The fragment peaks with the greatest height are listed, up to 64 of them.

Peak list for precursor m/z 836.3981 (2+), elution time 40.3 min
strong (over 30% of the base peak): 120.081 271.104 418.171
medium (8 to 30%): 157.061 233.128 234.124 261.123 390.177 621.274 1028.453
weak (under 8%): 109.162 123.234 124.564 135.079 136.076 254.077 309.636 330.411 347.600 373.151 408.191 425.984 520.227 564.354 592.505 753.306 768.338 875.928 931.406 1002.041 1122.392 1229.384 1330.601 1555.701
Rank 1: (+42.01)-NNFLLPYFTEDEK [99%]
Intensity explained: 75%
Cleavages seen: 8 of 12
Protein match: Klotho (KL, Q9UEF7)
Protein positions: 782-794
Precursor neutral mass: 1670.782 Da
Fragment matches: 120.081 immonium F | 136.076 immonium Y | 157.061 b_1 | 233.128 internal PY-CO | 254.077 b_2-NH3 | 261.123 internal PY | 271.104 b_2 | 390.177 a_3 | 408.191 internal PYF | 418.171 b_3 | 520.227 y_4 | 621.274 y_5 | 753.306 internal PYFTED | 768.338 y_6 | 931.406 y_7 | 1028.453 y_8

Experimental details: Sample from Homo sapiens. Sample conditions: method: PRM, Q Exactive, gel band 75-150 kDa; material: recombinant human full-length alpha-Klotho protein (control). The digesting enzyme was trypsin. Fragmentation: HCD.